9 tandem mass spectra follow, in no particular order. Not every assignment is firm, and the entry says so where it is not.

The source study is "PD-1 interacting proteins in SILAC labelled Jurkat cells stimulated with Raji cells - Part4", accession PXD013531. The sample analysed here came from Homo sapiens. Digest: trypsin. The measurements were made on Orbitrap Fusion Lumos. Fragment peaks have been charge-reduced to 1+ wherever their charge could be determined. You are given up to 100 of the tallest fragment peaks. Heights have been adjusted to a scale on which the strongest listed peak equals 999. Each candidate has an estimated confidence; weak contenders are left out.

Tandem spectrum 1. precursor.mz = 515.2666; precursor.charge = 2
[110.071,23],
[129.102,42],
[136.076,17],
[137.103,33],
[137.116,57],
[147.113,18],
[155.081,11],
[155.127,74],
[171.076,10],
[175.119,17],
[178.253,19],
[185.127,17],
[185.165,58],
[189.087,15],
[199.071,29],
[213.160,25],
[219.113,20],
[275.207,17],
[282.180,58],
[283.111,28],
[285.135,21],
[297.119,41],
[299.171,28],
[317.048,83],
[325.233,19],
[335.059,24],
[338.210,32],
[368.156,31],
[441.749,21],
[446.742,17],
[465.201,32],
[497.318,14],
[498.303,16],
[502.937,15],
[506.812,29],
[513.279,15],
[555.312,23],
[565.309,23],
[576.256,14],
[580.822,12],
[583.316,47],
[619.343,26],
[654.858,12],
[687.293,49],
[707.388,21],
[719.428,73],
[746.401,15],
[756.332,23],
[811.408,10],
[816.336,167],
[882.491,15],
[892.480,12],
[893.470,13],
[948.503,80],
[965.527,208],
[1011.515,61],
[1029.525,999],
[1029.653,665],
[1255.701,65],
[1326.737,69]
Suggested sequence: M(ox)YK(+8)EEGLK(+8)
Reliability: high
Alternatives: none
Elemental formula: C32[13C]12H72N6[15N]4O15S
Explained intensity: 39%
Residues the ladder does not order: G6-L7
Ion assignments: 136.076 is imm Y, 137.116 is y1-H2O+, 155.127 is y1+, 283.111 is a2+, 325.233 is y3+, 441.749 is y7++, 565.309 is y5-H2O+, 576.256 is b4+, 583.316 is y5+, 687.293 is b5-H2O+, 719.428 is y6+, 811.408 is b7-CH4SO+, 882.491 is y7+, 1029.525 is p+

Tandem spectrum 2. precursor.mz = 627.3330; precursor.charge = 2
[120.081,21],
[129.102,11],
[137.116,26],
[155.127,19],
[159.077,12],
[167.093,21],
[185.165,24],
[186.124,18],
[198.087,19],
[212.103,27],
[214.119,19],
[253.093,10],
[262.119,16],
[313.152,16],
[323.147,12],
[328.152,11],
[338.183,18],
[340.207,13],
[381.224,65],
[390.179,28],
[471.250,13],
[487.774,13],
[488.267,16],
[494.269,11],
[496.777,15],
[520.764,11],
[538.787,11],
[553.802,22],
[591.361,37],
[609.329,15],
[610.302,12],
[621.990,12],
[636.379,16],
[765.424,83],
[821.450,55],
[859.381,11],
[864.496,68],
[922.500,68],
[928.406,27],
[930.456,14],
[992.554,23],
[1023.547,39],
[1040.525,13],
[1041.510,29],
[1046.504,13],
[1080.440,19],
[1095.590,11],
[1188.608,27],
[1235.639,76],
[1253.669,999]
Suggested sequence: FNQVESDK(+8)LR(+10)
Reliability: moderate
Alternatives: none
Ion assignments: 120.081 is imm F, 262.119 is b2+, 390.179 is b3+, 487.774 is y8-H2O++, 488.267 is y8-NH3++, 496.777 is y8++, 553.802 is y9++, 636.379 is y5+, 765.424 is y6+, 864.496 is y7+, 992.554 is y8+, 1253.669 is p+

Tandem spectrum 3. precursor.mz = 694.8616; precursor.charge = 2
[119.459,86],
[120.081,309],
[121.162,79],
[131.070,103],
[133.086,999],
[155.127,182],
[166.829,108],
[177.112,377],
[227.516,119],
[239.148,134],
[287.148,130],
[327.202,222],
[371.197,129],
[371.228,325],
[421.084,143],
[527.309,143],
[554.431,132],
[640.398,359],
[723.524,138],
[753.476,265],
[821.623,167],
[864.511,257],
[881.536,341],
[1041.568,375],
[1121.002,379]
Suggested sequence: EAFC(cam)QLLQLMK(+8)
Reliability: very high
Alternatives: none
Elemental formula: C55[13C]6H101N13[15N]2O17S2
Explained intensity: 37%
Residues the ladder does not order: E1-F3, Q8-M10
Ion assignments: 120.081 is imm F, 155.127 is y1+, 527.309 is y4+, 640.398 is y5+, 753.476 is y6+, 864.511 is y7-NH3+, 881.536 is y7+, 1041.568 is y8+

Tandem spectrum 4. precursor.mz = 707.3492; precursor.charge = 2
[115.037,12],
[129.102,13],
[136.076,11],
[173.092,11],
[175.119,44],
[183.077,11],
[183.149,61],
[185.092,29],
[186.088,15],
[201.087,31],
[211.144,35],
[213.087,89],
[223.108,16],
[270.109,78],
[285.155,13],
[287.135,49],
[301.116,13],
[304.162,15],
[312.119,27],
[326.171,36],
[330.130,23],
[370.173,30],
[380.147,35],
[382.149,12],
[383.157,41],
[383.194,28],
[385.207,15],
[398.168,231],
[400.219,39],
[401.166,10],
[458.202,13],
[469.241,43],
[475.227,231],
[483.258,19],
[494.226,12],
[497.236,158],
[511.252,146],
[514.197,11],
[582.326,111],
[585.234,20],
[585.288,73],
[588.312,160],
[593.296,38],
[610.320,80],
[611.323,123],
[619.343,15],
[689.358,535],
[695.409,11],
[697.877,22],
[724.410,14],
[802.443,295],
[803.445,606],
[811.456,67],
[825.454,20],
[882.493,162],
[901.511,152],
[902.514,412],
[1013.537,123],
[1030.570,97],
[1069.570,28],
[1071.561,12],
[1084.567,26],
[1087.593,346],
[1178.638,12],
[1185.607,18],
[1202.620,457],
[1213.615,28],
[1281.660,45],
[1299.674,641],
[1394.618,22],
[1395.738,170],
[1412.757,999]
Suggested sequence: EAEAMALLAEAER(+10)
Reliability: high
Alternatives: none
Elemental formula: C52[13C]6H98N12[15N]4O22S
Explained intensity: 9%
Residues the ladder does not order: E1-A2, A9-E10, A11-R13
Ion assignments: 173.092 is a2+, 183.077 is b2-H2O+, 201.087 is b2+, 312.119 is b3-H2O+, 330.130 is b3+, 383.157 is b4-H2O+, 385.207 is y3+, 401.166 is b4+, 514.197 is b5-H2O+, 585.234 is b6-H2O+, 585.288 is y5+, 811.456 is y7+, 882.493 is y8+, 1013.537 is y9+, 1084.567 is y10+, 1213.615 is y11+

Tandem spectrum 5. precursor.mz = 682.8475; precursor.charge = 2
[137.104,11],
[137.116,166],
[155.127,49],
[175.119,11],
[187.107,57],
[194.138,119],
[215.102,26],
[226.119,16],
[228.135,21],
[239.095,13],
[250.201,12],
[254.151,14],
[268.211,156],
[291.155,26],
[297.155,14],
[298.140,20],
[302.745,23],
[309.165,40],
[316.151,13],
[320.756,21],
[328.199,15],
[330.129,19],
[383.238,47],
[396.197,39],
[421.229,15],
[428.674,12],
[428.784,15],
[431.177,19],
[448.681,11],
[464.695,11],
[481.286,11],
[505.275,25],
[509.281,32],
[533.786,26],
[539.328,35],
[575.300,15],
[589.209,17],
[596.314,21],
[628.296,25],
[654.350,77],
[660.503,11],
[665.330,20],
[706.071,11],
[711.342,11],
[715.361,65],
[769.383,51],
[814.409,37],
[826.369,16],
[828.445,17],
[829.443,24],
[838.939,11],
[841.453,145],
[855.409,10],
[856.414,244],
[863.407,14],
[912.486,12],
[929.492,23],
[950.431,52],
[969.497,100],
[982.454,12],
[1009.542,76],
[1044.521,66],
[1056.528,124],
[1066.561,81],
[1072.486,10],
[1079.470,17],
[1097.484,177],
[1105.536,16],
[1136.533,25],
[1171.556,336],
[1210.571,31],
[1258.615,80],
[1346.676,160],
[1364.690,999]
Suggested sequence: GK(+8)DSLSDDGVDLK(+8)
Reliability: very high
Alternatives: none
Elemental formula: C43[13C]12H93N11[15N]4O24
Explained intensity: 70%
Residues the ladder does not order: G1-K2, G9-V10
Ion assignments: 137.116 is y1-H2O+, 155.127 is y1+, 187.107 is int. VD-CO, 194.138 is b2+, 215.102 is int. VD, 250.201 is y2-H2O+, 268.211 is y2+, 291.155 is b3-H2O+, 298.140 is int. DSL-H2O, 309.165 is b3+, 316.151 is int. DSL, 383.238 is y3+, 396.197 is b4+, 431.177 is int. LSDD, 481.286 is a5+, 509.281 is b5+, 539.328 is y5+, 596.314 is b6+, 654.350 is y6+, 711.342 is b7+, 769.383 is y7+, 826.369 is b8+, 856.414 is y8+, 969.497 is y9+, 982.454 is b10+, 1056.528 is y10+, 1079.470 is b11-H2O+, 1097.484 is b11+, 1171.556 is y11+, 1210.571 is b12+, 1364.690 is p+

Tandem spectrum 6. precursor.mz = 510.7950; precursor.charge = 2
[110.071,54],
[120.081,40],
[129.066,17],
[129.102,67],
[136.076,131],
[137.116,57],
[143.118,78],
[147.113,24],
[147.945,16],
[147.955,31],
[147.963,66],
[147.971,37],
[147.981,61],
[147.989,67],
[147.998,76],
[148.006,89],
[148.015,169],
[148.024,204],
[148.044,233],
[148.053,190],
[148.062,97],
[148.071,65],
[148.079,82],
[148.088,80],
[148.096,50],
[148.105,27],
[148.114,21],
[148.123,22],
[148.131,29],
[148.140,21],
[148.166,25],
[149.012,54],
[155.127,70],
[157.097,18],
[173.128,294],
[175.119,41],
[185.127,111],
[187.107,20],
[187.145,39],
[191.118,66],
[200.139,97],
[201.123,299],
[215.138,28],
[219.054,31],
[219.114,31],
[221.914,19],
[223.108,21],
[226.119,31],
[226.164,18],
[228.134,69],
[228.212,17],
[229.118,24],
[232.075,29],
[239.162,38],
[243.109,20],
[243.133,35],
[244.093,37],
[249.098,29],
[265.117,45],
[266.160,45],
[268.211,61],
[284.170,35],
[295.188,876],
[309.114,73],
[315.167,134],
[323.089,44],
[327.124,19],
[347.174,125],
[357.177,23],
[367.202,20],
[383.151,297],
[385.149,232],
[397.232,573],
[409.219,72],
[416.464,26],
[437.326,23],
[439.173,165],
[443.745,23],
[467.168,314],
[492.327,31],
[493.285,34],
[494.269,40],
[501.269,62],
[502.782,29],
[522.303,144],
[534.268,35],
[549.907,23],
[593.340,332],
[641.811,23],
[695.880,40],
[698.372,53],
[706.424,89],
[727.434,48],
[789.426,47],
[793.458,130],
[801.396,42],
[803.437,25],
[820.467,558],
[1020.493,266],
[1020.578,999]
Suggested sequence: SINLALSHR(+10)
Reliability: very high
Alternatives: none
Elemental formula: C37[13C]6H75N11[15N]4O13
Explained intensity: 31%
Residues the ladder does not order: S1-I2, S7-H8
Ion assignments: 110.071 is imm H, 173.128 is a2+, 185.127 is y1+, 201.123 is b2+, 315.167 is b3+, 409.219 is y3+, 522.303 is y4+, 593.340 is y5+, 706.424 is y6+, 803.437 is y7-NH3+, 820.467 is y7+, 1020.578 is p+

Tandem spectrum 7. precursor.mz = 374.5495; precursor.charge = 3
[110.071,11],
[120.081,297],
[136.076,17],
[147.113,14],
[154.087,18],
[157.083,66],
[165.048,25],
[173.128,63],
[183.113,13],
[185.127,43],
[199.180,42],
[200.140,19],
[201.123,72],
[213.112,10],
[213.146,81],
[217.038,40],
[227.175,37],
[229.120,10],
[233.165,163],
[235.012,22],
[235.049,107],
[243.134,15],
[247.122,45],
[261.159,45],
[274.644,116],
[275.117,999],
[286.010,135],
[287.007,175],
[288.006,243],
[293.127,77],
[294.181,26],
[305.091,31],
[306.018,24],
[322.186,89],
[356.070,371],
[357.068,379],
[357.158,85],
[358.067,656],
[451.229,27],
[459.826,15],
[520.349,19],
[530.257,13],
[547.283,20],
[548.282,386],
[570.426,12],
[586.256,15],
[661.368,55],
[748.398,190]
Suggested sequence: FLLSLPEHR(+10)
Reliability: very high
Alternatives: none
Elemental formula: C46[13C]6H82N10[15N]4O13
Explained intensity: 26%
Residues the ladder does not order: F1-L2
Ion assignments: 110.071 is imm H, 120.081 is imm F, 185.127 is y1+, 233.165 is a2+, 261.159 is b2+, 274.644 is y4++, 322.186 is y2+, 451.229 is y3+, 548.282 is y4+, 661.368 is y5+, 748.398 is y6+

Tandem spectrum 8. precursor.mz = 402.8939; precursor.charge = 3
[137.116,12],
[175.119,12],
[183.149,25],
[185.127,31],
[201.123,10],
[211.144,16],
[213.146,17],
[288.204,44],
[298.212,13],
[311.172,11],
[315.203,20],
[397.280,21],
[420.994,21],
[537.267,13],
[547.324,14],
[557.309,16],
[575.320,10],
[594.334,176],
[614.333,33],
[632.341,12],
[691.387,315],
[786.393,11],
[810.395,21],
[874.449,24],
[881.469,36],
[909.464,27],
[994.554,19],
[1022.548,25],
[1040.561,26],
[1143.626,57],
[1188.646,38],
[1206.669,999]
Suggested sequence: R(+10)R(+10)PYGC(cam)VLR(+10)
Reliability: high
Alternatives: none
Elemental formula: C32[13C]18H85N7[15N]12O12S
Explained intensity: 61%
Residues the ladder does not order: P3-Y4
Ion assignments: 185.127 is y1+, 298.212 is y2+, 397.280 is y3+, 557.309 is y4+, 614.333 is y5+, 810.395 is b6+, 874.449 is y7+, 881.469 is a7+, 909.464 is b7+, 994.554 is a8+, 1022.548 is b8+, 1040.561 is y8+, 1206.669 is p+

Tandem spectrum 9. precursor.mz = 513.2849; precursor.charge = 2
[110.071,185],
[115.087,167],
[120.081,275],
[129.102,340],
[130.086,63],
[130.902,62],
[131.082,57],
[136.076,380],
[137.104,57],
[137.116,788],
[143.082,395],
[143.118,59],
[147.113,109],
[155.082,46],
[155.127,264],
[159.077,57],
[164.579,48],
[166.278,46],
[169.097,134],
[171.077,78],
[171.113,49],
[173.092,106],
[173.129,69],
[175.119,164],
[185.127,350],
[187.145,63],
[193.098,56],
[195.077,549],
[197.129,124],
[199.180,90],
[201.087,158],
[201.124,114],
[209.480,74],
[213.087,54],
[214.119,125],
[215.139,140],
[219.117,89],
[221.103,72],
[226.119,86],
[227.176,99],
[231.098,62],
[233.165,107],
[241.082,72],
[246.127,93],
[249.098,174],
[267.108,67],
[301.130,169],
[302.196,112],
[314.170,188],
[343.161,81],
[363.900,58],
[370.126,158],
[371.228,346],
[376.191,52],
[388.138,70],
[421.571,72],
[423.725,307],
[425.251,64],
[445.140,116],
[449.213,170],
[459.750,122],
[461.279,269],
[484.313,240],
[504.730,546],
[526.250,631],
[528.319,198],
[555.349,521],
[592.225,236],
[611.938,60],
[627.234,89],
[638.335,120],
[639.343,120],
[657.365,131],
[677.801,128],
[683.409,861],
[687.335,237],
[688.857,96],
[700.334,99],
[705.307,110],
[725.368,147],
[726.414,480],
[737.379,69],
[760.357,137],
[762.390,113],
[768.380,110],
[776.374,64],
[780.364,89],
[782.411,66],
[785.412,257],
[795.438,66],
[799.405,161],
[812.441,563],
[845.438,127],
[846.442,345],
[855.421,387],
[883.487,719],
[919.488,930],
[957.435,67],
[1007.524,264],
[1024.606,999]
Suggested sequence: AAAEQAISVR(+10)
Reliability: very high
Alternatives: none
Elemental formula: C36[13C]6H74N10[15N]4O15
Explained intensity: 19%
Residues the ladder does not order: S8-V9
Ion assignments: 115.087 is a2+, 143.082 is b2+, 185.127 is y1+, 214.119 is b3+, 343.161 is b4+, 371.228 is y3+, 484.313 is y4+, 555.349 is y5+, 683.409 is y6+, 883.487 is y8+